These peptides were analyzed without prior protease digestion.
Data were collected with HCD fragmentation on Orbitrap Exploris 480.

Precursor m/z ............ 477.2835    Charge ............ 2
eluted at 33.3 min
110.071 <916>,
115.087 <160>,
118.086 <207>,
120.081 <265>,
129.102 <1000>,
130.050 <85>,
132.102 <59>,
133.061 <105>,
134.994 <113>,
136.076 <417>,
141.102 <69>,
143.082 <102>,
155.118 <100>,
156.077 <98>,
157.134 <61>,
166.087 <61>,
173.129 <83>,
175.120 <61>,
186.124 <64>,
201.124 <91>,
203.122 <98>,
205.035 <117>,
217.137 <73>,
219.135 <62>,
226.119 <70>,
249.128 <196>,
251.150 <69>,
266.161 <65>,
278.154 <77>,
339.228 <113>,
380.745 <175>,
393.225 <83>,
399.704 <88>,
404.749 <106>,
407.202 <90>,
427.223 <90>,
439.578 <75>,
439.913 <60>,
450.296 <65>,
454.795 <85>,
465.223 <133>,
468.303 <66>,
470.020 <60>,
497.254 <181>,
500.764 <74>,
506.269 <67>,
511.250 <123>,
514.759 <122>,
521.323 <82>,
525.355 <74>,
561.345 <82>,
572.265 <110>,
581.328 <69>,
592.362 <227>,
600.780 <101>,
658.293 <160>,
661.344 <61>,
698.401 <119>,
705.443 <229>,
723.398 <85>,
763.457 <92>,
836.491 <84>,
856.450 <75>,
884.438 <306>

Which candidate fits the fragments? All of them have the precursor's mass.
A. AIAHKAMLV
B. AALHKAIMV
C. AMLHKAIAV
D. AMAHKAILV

The answer is AALHKAIMV, option B. In terms of matched b and y ions, the counts are 8 for A, 10 for B, 3 for C and 3 for D.

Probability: 99%
Peak identities: {"110.07": "imm H", "705.44": "b7", "592.36": "b6", "118.09": "y1", "249.13": "y2", "115.09": "a2", "698.40": "y6", "143.08": "b2", "836.49": "b8", "393.23": "b4", "561.35": "y5", "521.32": "b5"}